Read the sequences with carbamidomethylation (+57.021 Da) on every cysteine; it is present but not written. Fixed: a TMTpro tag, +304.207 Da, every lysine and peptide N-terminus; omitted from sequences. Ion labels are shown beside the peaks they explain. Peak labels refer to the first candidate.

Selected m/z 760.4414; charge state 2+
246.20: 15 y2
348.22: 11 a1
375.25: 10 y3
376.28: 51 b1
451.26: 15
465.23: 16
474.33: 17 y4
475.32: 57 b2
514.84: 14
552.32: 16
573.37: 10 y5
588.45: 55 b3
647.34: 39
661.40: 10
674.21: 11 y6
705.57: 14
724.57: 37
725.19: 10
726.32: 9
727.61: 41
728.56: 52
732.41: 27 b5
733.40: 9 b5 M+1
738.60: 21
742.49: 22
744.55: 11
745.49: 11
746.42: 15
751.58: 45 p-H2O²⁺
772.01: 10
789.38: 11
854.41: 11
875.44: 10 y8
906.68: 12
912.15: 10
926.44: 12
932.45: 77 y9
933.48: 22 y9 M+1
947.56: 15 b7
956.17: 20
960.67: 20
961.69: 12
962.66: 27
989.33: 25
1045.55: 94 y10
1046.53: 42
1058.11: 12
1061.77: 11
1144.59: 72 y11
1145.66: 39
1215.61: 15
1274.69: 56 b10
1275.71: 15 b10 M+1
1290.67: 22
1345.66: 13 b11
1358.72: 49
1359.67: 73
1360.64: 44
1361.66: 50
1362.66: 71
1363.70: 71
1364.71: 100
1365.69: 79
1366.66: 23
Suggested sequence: AVIGSNTVVEAR
How sure: almost certain
Modifications: only the fixed ones
Chemical formula: C59[13C]7H115N17[15N]2O21
Precursor error: -0.5 ppm
Intensity explained: 36%
Cleavages seen: 11 of 11
Residues whose order the peaks leave open: none

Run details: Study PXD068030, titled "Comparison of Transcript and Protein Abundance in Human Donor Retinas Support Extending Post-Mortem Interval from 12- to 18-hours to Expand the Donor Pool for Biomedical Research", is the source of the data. Sample from Homo sapiens. Experimental condition: material: retina (macular punch inferior to fovea); mixed in multiplex: post-mortem interval 12 h and 18 h, 7 donors; fraction: high pH fraction 22% acetonitrile. The protease here was trypsin. Mass spectrometer: Orbitrap Eclipse. Fragmentation method: CID. MS2 resolution: low (0.5 m/z tolerance).